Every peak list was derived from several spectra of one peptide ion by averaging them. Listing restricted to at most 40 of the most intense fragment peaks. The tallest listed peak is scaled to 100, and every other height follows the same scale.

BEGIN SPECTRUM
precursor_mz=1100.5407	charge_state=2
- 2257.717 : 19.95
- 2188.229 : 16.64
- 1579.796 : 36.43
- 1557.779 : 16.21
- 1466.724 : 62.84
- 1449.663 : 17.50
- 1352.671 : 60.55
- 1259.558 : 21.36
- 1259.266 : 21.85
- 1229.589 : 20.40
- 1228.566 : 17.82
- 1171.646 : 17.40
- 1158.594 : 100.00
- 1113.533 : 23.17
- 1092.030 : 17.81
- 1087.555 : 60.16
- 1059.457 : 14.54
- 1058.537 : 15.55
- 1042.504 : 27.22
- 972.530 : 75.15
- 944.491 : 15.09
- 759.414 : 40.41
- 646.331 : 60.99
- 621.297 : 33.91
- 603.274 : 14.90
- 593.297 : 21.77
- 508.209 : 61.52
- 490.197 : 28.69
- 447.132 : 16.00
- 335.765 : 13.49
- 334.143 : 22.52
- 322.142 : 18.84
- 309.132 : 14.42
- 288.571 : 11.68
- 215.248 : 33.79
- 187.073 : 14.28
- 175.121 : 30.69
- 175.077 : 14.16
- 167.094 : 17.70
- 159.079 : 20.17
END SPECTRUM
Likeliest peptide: SSFADILNH[+57.0215]ADNVINQQTR
Conf.: 99%
Chemical formula: C92H146N30O33 | Explained intensity: 76% | Protein match: Soluble pyridine nucleotide transhydrogenase (sthA, P27306) | Protein's organism: Escherichia coli
Peak assignments: 1158.59 y10, 972.53 y8, 1466.72 y12, 508.21 b5, 646.33 y5, 1352.67 y11, 1087.56 y9, 759.41 y6, 1579.80 y13, 621.30 b6, 175.12 y1, 490.20 b5-H2O, 1042.50 b9, 1113.53 b10, 334.14 internal FAD, 593.30 a6, 1229.59 b11 isotope, 159.08 internal AD-CO, 322.14 b3, 1228.57 b11, 1092.03 precursor-NH3²⁺, 603.27 b6-H2O, 309.13 internal NH[+57.0215], 187.07 internal AD

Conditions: The sample is from Escherichia coli. Ions fragmented via HCD.